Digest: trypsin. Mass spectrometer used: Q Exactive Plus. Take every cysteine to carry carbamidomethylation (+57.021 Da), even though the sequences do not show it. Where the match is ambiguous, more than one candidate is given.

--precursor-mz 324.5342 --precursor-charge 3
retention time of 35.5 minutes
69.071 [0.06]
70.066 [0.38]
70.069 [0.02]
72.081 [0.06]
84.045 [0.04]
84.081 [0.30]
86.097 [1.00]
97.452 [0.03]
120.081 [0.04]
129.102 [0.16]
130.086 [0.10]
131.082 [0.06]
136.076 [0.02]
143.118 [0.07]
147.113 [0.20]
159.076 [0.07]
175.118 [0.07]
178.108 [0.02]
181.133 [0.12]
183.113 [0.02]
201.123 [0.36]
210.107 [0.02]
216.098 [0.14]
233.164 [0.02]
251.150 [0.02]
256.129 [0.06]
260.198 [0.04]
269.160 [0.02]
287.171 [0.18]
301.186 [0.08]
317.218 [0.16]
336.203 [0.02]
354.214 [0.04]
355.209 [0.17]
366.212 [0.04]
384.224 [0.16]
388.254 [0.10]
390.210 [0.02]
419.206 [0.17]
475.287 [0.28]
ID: KSAPISAGIK (0.99)
Modified residues: none
Precursor error: -0.4 ppm
Bonds covered: 7 of 9
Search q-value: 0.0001
Protein's organism: Plasmodium berghei
Observed mass: 970.581 Da
Order not fixed by the main ion series: K1-A3
Annotated peaks:
mz,ion
70.07,Imm-P
84.08,Imm-K-NH3
86.10,Imm-L/I
129.10,y1-H2O
130.09,y1-NH3
131.08,int SA-CO
147.11,y1
159.08,int SA
183.11,int IS-H2O
201.12,int IS
216.10,int SAG
256.13,int SAP
260.20,y2
269.16,b3-H2O
287.17,b3
317.22,y3
366.21,b4-H2O
384.22,b4
388.25,y4
475.29,y5